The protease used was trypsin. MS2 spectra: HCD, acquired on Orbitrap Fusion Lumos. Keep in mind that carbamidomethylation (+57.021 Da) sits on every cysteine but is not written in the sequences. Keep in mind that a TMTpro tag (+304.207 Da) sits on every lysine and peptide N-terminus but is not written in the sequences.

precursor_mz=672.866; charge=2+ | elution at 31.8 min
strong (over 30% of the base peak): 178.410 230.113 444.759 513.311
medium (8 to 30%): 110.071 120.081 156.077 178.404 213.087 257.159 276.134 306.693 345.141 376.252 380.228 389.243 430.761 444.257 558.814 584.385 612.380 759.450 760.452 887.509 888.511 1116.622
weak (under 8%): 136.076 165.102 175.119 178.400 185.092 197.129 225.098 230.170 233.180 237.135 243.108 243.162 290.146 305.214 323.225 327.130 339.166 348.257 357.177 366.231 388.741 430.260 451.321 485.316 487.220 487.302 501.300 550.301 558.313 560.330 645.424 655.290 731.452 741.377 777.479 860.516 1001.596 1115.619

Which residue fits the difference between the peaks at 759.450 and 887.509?
The spacing comes out at 128.059. That corresponds to glutamine (Q), residue mass 128.059.

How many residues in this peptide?
9 residues.

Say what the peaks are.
[(230.113, "y2 +PN"), (345.141, "y3 +D"), (376.252, "b1 +A"), (513.311, "b2 +H"), (612.380, "b3 +V"), (759.450, "b4 +F"), (380.228, "b4²⁺"), (887.509, "b5 +Q"), (444.257, "b5²⁺"), (1115.619, "b7 +ID"), (558.313, "b7²⁺"), (213.087, "y2-NH3"), (327.130, "y3-H2O"), (348.257, "a1"), (485.316, "a2"), (584.385, "a3"), (731.452, "a4"), (357.177, "internal QID"), (110.071, "imm(H)"), (120.081, "imm(F)"), (305.214, "whole tag")]

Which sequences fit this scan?
AHVFQIDPN
ID confidence: confident

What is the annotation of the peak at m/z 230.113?
Ion y2 is the peak at m/z 230.113: the last 2 residues (PN), charge 1+.